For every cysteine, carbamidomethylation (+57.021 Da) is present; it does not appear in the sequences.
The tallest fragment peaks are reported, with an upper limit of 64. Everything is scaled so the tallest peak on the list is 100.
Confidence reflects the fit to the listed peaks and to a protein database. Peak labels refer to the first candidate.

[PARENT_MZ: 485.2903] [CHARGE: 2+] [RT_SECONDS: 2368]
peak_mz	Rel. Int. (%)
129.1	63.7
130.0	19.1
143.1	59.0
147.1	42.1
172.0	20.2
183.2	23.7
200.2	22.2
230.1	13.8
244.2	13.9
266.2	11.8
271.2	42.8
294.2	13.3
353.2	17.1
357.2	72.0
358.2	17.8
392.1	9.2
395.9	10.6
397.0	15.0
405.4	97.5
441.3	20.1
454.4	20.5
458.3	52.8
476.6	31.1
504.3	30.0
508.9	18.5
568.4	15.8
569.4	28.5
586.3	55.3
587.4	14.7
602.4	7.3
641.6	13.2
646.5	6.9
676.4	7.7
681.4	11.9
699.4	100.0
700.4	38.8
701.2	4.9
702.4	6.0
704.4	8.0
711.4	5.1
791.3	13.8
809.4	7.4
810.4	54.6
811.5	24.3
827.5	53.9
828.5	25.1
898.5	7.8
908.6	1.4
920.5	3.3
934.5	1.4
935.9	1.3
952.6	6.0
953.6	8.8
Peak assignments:
  147.1 y1 +K
  357.2 y3 +PI
  458.3 y4 +T
  230.1 y4²⁺
  586.3 y5 +Q
  699.4 y6 +L
  827.5 y7 +Q
  898.5 y8 +A
  143.1 b2 +AA
  271.2 b3 +Q
  129.1 y1-H2O
  441.3 y4-NH3
  568.4 y5-H2O
  569.4 y5-NH3
  681.4 y6-H2O
  809.4 y7-H2O
  476.6 p-H2O²⁺
  358.2 y3 isotope
  587.4 y5 isotope
  700.4 y6 isotope
  828.5 y7 isotope
Sequences that fit:
  AAQLQTPIK: 99%
Modified residues: none | Precursor error: +0.6 ppm | Explained intensity: 60% | Organism: Danio rerio | Measured neutral mass: 968.566 Da | Specificity: one end was not made by the enzyme | Stretches of unproven order: P7-I8

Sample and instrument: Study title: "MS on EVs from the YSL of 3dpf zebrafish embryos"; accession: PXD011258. Species of origin: Danio rerio. Experimental condition: material: extracellular vesicles. Protease used: trypsin. Acquisition details: instrument LTQ Orbitrap, fragmentation HCD. Fragment m/z values are accurate only to about 0.5.